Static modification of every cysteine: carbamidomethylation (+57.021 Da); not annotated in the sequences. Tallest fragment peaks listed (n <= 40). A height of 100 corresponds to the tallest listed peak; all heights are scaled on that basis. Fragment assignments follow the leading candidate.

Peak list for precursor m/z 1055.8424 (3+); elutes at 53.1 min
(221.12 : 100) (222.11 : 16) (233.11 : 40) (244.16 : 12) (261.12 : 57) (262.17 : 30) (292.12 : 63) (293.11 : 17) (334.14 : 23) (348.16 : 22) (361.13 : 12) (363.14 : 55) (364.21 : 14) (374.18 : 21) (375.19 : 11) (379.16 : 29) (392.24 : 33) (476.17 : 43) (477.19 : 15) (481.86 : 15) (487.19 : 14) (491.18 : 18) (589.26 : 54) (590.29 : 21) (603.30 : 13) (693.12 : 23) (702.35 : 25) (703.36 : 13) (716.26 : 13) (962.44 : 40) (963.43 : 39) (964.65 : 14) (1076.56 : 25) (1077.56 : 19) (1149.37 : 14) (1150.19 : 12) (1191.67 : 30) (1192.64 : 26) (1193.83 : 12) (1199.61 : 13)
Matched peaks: b(2) at 221.12 | y(2)-H2O at 244.16 | b(3) at 292.12 | b(4)-H2O at 361.13 | y(3) at 363.14 | y(3) M+1 at 364.21 | b(4) at 379.16 | y(4) or b(5) at 476.17 | y(8)²⁺ at 481.86 | y(5) at 589.26 | y(5) M+1 at 590.29 | y(6) at 702.35 | y(6) M+1 at 703.36 | y(8) at 962.44 | y(9) at 1076.56 | y(9) M+1 at 1077.56 | y(20)²⁺ at 1149.37 | y(10) at 1191.67 | y(10) M+1 at 1192.64
Best hit: GYASPYMVTDSDKM(ox)EAVLDNPYILITDK
Confidence: 55%
Close rivals: GYASPYM(ox)VTDSDKMEAVLDNPYILITDK (prob. 35%)
Neutral mass: 3164.505 Da

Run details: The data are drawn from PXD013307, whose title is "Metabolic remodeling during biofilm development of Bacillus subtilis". Sample species: Bacillus subtilis subsp. subtilis NCIB 3610 = ATCC 6051 = DSM 10. Experimental condition: strain: NCIB 3610; material: pellicle biofilm cells; time: 28 h. The proteins underwent trypsin digestion. Fragmented by HCD. Fragment m/z values are accurate only to about 0.5.